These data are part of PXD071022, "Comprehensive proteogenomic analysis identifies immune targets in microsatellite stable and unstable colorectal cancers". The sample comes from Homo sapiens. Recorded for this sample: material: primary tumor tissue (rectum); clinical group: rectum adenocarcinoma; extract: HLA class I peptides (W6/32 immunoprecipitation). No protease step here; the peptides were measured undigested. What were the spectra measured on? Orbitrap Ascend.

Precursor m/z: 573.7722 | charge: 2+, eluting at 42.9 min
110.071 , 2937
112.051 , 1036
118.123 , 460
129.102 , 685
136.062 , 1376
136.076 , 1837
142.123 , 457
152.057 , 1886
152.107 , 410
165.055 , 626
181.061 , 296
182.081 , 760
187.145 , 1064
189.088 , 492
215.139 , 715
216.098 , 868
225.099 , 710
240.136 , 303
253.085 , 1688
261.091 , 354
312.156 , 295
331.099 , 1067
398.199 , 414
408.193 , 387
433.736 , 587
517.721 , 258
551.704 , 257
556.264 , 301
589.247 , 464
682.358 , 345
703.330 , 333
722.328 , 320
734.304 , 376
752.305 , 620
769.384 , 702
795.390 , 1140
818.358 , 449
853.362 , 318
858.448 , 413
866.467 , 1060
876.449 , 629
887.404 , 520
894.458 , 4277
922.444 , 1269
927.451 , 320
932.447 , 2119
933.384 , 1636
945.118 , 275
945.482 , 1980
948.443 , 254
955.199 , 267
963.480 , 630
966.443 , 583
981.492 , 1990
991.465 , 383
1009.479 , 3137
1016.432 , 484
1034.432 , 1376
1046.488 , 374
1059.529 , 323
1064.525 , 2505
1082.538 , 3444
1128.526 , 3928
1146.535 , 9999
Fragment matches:
- 253.085: y2 +SM[+15.9949]
- 922.444: y7
- 1009.479: y8 +S
- 225.099: b2 +HS
- 795.390: b6
- 398.199: b6^2
- 894.458: b7 +V
- 981.492: b8 +S
- 189.088: y2-CH4SO
- 858.448: y7-CH4SO
- 945.482: y8-CH4SO
- 991.465: y8-H2O
- 876.449: b7-H2O
- 963.480: b8-H2O
- 866.467: a7
- 1146.535: precursor
- 110.071: Imm-H
Proposed peptide: HSVREWVSM[+15.9949]
ID confidence: almost certain, 99%
Elemental formula: C49H75N15O15S; Calculated monoisotopic mass: 1145.5288 Da; Precursor mass error: +0.9 ppm; Share of listed intensity explained: 46%; Bonds covered: 5 of 8; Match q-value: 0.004; From protein: DNA replication licensing factor MCM2 (MCM2, P49736); Protein positions: 180-188; Species: Homo sapiens; Residues the ladder does not order: V3-W6